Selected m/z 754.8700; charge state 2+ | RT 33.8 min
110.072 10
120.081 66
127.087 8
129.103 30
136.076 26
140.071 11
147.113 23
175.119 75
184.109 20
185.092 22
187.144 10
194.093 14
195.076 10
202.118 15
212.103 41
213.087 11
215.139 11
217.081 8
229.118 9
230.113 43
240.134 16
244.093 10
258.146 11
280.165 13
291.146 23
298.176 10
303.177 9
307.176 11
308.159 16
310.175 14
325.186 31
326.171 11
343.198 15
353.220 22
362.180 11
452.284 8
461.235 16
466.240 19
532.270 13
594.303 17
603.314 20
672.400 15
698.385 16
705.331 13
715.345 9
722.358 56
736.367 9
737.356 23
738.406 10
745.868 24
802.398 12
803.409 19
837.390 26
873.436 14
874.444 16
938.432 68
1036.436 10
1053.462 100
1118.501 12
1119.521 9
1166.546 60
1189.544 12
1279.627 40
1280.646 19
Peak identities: 175.119 = y1 +R, 303.177 = y2 +Q, 466.240 = y3 +Y, 594.303 = y4 +Q, 722.358 = y5 +Q, 837.390 = y6 +D, 938.432 = y7 +T, 1053.462 = y8 +D, 1166.546 = y9 +L, 1279.627 = y10 +L, 230.113 = b2 +QT, 343.198 = b3 +L, 705.331 = y5-NH3, 1036.436 = y8-NH3, 212.103 = b2-H2O, 213.087 = b2-NH3, 325.186 = b3-H2O, 326.171 = b3-NH3, 1189.544 = b10-NH3, 202.118 = a2, 745.868 = precursor-H2O^2, 187.144 = int. TL-CO, 215.139 = int. TL, 217.081 = int. DT, 229.118 = int. LD, 244.093 = int. DQ, 136.076 = imm(Y)
Call: QTLLDTDQQYQR (secure, 99%)
Modified residues: none | Theoretical neutral mass: 1507.7267 Da | Explained intensity: 56% | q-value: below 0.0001 | Taxon: Phaeodactylum tricornutum | Order taken from the database: Q1-T2

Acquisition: In terms of species, the sample is from Phaeodactylum tricornutum. Sample conditions: material: cells. The peptides result from digestion with trypsin. Run on Q Exactive Plus.